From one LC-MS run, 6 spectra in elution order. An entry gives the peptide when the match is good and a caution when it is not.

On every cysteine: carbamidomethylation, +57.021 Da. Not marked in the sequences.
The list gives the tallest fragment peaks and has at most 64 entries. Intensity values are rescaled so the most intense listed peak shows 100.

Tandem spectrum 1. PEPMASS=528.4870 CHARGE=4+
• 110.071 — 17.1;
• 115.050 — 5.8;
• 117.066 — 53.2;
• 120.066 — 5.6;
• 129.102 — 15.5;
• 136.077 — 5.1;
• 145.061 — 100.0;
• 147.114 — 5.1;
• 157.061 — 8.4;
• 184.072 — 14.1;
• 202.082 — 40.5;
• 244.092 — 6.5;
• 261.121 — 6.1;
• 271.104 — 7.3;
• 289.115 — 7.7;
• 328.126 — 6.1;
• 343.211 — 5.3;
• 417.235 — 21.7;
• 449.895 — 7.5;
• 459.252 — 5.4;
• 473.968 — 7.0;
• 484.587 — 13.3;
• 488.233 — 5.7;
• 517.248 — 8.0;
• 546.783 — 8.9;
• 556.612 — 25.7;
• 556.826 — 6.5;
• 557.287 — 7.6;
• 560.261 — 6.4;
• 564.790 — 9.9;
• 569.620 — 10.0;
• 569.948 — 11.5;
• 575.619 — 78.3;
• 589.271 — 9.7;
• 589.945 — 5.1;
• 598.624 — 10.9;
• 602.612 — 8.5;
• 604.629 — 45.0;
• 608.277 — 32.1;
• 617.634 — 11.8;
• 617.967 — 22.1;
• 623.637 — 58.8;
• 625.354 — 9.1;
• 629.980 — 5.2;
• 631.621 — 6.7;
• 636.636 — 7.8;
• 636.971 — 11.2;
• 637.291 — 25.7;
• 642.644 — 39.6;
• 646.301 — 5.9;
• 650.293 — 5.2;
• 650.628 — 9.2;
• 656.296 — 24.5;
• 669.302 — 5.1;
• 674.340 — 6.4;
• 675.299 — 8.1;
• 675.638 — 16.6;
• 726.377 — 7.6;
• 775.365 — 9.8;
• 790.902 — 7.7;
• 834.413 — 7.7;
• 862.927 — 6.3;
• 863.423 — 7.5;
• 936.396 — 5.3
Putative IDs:
* SGGSGSESDHTTRS(ph)SLRGPR, probability 30%
* SGGSGSESDHT(ph)TRSSLRGPR, probability 30%
* SGGSGSESDHTT(ph)RSSLRGPR, probability 20%
* SGGSGSESDHTTRSS(ph)LRGPR, probability 15%
Same sequence; the site is what is uncertain.
From protein: Segment polarity protein dishevelled homolog DVL-3 (DVL3, Q92997)
Peak identities for the leading candidate: 343.211: y6(2+) | 674.340: y11(2+) | 449.895: y11(3+) | 488.233: y12(3+) | 775.365: y13(2+) | 517.248: y13(3+) | 560.261: y14(3+) | 589.271: y15(3+) | 608.277: y16(3+) | 637.291: y17(3+) | 656.296: y18(3+) | 675.299: y19(3+) | 145.061: b2 | 202.082: b3 | 289.115: b4 | 556.826: y10-98(2+) | 625.354: y11-98(2+) | 726.377: y13-98(2+) | 790.902: y14-98(2+) | 862.927: y16-98(2+) | 184.072: b3-18 | 271.104: b4-18 | 328.126: b5-18 | 117.066: a2 | 261.121: a4 | 115.050: internal GG | 110.071: imm(H) | 675.638: y19(3+) M+1 | 863.423: y16-98(2+) M+1

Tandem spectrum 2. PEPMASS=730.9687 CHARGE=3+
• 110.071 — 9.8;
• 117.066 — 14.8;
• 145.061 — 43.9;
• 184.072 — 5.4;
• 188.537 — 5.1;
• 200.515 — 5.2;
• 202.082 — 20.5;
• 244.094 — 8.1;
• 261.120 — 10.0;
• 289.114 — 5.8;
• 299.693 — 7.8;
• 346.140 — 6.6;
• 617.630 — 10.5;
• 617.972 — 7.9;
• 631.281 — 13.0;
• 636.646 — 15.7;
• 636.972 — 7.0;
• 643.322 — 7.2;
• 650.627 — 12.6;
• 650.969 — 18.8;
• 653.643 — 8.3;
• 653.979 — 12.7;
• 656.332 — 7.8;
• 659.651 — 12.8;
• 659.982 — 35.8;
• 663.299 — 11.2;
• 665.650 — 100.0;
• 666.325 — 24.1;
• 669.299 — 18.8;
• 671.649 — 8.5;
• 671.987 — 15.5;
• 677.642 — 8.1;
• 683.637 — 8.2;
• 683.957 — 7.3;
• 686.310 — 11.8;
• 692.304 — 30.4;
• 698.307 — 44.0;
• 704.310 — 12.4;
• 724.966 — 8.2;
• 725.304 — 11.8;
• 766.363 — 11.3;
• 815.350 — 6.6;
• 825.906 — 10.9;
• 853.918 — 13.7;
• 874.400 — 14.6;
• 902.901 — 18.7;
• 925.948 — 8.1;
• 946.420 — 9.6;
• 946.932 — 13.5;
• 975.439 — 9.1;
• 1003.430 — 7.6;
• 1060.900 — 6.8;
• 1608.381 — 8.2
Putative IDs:
* SGGSGSES(ph)DHTTRSS(ph)LRGPR, probability 20%
* SGGSGSES(ph)DHTTRS(ph)SLRGPR, probability 15%
* SGGSGSESDHTTRS(ph)S(ph)LRGPR, probability 10%
* SGGSGSES(ph)DHT(ph)TRSSLRGPR, probability 10%
Same sequence; the site is what is uncertain.
Peak identities for the leading candidate: 299.693: y5(2+) | 815.350: y13(2+) | 145.061: b2 | 202.082: b3 | 289.114: b4 | 346.140: b5 | 766.363: y13-98(2+) | 874.400: y15-98(2+) | 902.901: y16-98(2+) | 946.420: y17-98(2+) | 184.072: b3-18 | 117.066: a2 | 261.120: a4 | 698.307: parent-98(3+) | 724.966: parent-18(3+) | 110.071: imm(H) | 725.304: parent-18(3+) M+1

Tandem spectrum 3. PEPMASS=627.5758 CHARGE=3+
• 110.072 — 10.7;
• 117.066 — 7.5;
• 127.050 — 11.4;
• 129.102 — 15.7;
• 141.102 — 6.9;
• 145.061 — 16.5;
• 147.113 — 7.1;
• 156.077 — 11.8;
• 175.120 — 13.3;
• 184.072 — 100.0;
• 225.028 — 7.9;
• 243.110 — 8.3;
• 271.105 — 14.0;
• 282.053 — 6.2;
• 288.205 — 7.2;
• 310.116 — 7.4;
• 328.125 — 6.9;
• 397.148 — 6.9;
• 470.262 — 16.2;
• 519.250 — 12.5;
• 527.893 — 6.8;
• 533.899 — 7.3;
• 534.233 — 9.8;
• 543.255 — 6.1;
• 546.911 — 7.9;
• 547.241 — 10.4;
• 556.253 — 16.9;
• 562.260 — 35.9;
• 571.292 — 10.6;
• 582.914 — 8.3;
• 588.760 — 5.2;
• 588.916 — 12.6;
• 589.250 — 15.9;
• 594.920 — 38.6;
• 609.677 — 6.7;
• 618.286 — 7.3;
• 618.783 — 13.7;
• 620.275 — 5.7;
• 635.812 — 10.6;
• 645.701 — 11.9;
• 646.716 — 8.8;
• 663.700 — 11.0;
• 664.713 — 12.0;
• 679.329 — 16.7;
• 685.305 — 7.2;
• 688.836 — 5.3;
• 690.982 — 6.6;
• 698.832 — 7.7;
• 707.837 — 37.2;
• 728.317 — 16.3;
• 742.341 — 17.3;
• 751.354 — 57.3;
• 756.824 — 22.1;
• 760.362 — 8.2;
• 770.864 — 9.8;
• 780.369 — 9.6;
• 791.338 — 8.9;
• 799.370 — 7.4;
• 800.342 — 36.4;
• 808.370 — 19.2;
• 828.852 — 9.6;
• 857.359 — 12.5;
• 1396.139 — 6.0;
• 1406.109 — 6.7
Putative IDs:
* S(ph)GGSGSESDHTTRSS(ph)LR, probability 35%
* S(ph)GGSGSESDHTTRS(ph)SLR, probability 25%
* S(ph)GGSGSESDHTT(ph)RSSLR, probability 20%
* S(ph)GGSGSESDHT(ph)TRSSLR, probability 15%
Same sequence; the site is what is uncertain.
From protein: Segment polarity protein dishevelled homolog DVL-3 (DVL3, Q92997)
Peak identities for the leading candidate: 175.120: y1 | 288.205: y2 | 799.370: y6 | 519.250: y8(2+) | 620.275: y10(2+) | 728.317: y12(2+) | 756.824: y13(2+) | 800.342: y14(2+) | 533.899: y14(3+) | 828.852: y15(2+) | 857.359: y16(2+) | 225.028: b2 | 282.053: b3 | 470.262: y8-98(2+) | 571.292: y10-98(2+) | 635.812: y11-98(2+) | 679.329: y12-98(2+) | 707.837: y13-98(2+) | 751.354: y14-98(2+) | 791.338: y14-18(2+) | 808.370: y16-98(2+) | 127.050: b2-98 | 184.072: b3-98 | 271.105: b4-98 | 328.125: b5-98 | 594.920: parent-98(3+) | 117.066: internal GS-28 | 145.061: internal GS | 110.072: imm(H) | 534.233: y14(3+) M+1

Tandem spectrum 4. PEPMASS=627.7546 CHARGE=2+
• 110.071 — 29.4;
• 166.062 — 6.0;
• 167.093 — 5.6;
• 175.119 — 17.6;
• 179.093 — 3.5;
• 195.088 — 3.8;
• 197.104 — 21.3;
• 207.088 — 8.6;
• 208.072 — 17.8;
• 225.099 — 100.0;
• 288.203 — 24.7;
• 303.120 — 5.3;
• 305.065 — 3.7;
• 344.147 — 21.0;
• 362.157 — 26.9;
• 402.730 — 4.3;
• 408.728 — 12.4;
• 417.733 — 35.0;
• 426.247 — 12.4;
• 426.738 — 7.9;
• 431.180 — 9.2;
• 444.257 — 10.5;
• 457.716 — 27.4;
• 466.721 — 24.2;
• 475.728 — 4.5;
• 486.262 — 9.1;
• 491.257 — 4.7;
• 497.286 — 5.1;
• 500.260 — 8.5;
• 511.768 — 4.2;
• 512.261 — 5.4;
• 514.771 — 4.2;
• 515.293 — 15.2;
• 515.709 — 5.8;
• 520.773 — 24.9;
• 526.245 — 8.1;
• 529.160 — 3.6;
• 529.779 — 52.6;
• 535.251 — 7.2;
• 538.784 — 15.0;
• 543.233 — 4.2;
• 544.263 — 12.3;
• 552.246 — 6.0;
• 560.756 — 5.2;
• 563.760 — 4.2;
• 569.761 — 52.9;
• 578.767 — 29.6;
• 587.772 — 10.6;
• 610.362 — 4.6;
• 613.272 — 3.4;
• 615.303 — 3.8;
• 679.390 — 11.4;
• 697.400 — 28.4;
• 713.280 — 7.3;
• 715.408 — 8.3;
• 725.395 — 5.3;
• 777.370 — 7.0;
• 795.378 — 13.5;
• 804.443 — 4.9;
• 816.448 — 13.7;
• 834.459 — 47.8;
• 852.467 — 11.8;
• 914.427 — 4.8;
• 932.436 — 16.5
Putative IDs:
* SHHS(ph)LASS(ph)LR, probability 70%
* SHHS(ph)LAS(ph)SLR, probability 25%
Same sequence; the site is what is uncertain.
From protein: Segment polarity protein dishevelled homolog DVL-3 (DVL3, Q92997)
Peak identities for the leading candidate: 175.119: y1 | 288.203: y2 | 613.272: y5 | 515.709: y8(2+) | 225.099: b2 | 362.157: b3 | 529.160: b4 | 713.280: b6 | 444.257: y4-98 | 515.293: y5-98 | 795.378: y7-98 | 932.436: y8-98 | 466.721: y8-98(2+) | 535.251: y9-98(2+) | 207.088: b2-18 | 344.147: b3-18 | 431.180: b4-98 | 544.263: b5-98 | 615.303: b6-98 | 197.104: a2 | 578.767: parent-98(2+) | 305.065: internal HS(ph) | 110.071: imm(H)

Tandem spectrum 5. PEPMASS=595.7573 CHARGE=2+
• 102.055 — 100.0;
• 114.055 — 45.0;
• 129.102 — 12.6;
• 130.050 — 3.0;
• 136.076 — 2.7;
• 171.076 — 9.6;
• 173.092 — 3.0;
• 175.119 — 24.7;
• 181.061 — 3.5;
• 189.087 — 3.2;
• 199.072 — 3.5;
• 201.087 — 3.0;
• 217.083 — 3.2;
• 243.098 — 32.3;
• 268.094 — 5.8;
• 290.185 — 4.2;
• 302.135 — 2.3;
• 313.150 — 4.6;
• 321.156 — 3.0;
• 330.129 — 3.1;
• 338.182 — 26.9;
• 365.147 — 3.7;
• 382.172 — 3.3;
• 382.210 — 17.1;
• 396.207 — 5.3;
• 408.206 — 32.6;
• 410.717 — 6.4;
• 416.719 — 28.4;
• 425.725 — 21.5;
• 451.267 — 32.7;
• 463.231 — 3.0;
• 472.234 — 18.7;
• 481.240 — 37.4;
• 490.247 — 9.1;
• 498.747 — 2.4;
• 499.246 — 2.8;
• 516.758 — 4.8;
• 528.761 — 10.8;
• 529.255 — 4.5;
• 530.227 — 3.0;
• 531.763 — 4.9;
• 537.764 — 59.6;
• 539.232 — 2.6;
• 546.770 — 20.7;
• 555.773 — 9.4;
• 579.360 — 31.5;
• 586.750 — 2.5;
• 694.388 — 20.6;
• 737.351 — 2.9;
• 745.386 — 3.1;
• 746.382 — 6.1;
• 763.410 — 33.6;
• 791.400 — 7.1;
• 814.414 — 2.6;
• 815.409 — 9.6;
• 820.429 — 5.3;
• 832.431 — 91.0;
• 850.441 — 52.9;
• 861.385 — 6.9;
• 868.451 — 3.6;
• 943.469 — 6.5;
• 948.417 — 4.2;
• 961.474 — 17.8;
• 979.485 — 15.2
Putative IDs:
* (ac)-AESS(ph)DKLYR, probability 99%
Precursor error: -1.3 ppm
Bonds covered: 8 of 8
From protein: Poly [ADP-ribose] polymerase 1 (PARP1, P09874)
Peak identities: 175.119: y1 | 338.182: y2 | 451.267: y3 | 579.360: y4 | 290.185: y4(2+) | 694.388: y5 | 861.385: y6 | 948.417: y7 | 539.232: y8(2+) | 114.055: b1 | 243.098: b2 | 330.129: b3 | 321.156: y2-17 | 763.410: y6-98 | 382.210: y6-98(2+) | 850.441: y7-98 | 425.725: y7-98(2+) | 979.485: y8-98 | 490.247: y8-98(2+) | 530.227: y8-18(2+) | 302.135: a3 | 546.770: parent-98(2+) | 586.750: parent-18(2+) | 189.087: internal ES-28 | 199.072: internal ES-18 | 217.083: internal ES | 102.055: imm(E) | 136.076: imm(Y)

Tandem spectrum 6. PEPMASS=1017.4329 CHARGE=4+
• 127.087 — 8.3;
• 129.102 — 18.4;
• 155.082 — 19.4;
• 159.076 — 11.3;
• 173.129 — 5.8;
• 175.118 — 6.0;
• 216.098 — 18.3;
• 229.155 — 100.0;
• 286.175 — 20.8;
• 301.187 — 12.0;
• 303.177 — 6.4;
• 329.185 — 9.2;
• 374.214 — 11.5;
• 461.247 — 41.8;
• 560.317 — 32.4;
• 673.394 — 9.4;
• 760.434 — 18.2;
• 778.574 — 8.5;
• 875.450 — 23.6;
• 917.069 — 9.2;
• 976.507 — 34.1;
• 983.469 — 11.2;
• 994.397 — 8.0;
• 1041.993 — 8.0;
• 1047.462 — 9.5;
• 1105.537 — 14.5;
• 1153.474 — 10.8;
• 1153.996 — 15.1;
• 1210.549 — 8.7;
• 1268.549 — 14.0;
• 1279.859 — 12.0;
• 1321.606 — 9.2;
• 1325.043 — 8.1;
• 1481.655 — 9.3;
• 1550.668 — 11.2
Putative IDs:
* TGGIGDS(ph)RPPSFHPHAGGGS(ph)QENLDNDTETDSLVSAQR, probability 25%
* TGGIGDS(ph)RPPS(ph)FHPHAGGGSQENLDNDTETDSLVSAQR, probability 25%
* TGGIGDSRPPS(ph)FHPHAGGGS(ph)QENLDNDTETDSLVSAQR, probability 25%
Same sequence; the site is what is uncertain.
Peak identities for the leading candidate: 175.118: y1 | 303.177: y2 | 374.214: y3 | 461.247: y4 | 560.317: y5 | 673.394: y6 | 760.434: y7 | 875.450: y8 | 976.507: y9 | 1105.537: y10 | 1321.606: y12 | 1550.668: y14 | 1481.655: y27(2+) | 159.076: b2 | 216.098: b3 | 329.185: b4 | 1153.474: b23-98(2+) | 301.187: a4

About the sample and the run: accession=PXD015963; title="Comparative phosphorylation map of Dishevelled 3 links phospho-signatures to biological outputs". Origin (species): Homo sapiens. The sample: strain: HEK293T; material: cells, anti-FLAG immunoprecipitate (DVL3 gel band); genotype: FLAG-DVL3 overexpression; treatment: TTBK2 co-expression; extract: TiO2 phosphopeptide enrichment. Digestion enzyme: trypsin. Fragmentation was carried out by HCD, with LTQ Orbitrap Elite as the instrument.